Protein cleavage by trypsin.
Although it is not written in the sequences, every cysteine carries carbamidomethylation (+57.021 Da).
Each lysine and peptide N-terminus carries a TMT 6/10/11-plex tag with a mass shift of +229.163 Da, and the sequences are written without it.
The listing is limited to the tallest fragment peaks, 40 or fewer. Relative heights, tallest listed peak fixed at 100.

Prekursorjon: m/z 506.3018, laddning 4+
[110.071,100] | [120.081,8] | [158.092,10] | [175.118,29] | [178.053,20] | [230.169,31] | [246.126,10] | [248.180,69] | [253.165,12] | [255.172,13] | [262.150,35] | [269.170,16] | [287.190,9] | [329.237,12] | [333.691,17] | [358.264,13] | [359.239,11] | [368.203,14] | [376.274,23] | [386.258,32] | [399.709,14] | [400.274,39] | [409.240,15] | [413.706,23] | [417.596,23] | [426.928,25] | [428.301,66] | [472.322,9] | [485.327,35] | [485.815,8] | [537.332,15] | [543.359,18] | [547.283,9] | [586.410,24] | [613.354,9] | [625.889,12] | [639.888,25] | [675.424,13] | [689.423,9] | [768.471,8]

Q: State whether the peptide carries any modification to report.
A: No modifications to list.

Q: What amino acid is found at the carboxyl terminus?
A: K, lysine.

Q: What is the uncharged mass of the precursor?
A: Neutral mass: 2021.178 Da; formula: (m/z − 1.00728) × 4.

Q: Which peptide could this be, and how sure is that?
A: {"VAHECILDIRPLK": 0.99}

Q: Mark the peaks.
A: 110.071 = imm. H, 230.169 = tag ion, 269.170 = b3^2, 329.237 = b1, 333.691 = b4^2, 358.264 = y1-H2O, 376.274 = y1, 400.274 = b2, 413.706 = b5^2, 428.301 = y5^2, 485.815 = y6^2, 537.332 = b3, 586.410 = y3